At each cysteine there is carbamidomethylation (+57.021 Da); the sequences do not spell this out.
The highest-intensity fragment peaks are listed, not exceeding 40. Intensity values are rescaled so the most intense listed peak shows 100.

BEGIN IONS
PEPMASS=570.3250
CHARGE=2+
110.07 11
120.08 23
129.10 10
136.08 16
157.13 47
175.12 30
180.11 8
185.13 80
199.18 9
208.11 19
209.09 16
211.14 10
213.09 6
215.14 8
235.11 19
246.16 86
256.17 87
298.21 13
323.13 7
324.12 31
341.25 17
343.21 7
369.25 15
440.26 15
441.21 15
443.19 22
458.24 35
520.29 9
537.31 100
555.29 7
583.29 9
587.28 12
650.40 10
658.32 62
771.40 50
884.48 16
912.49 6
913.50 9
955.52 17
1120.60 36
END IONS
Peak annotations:
175.12  y1+
246.16  y2+
458.24  y4+
587.28  y5+
658.32  y6+
771.40  y7+
884.48  y8+
955.52  y9+
185.13  b2+
256.17  b3+
369.25  b4+
441.21  y4-NH3+
157.13  a2+
341.25  a4+
213.09  internal PD
298.21  internal ALI
Possible sequences:
1. LAALIAEPDAR, probability 0.99
PTMs: none
Mass error: +0.7 ppm
Intensity explained: 58%
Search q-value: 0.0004
From protein: Importin-5 (LOC118262844, A0A2H1V8C6)
Location: 961-971
Taxon: Spodoptera frugiperda
Peptide ends: one end was not made by the enzyme
Order not fixed by the main ion series: L1-A2, P8-D9

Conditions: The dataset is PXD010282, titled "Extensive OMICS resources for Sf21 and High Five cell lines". The study covers Spodoptera frugiperda and Trichoplusia ni. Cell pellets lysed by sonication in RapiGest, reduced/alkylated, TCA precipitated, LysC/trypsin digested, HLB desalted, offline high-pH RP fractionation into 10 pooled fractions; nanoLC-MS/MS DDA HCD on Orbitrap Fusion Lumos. The sample was digested using trypsin. Fragment m/z values are singly charged equivalents where a charge could be assigned, and as recorded otherwise.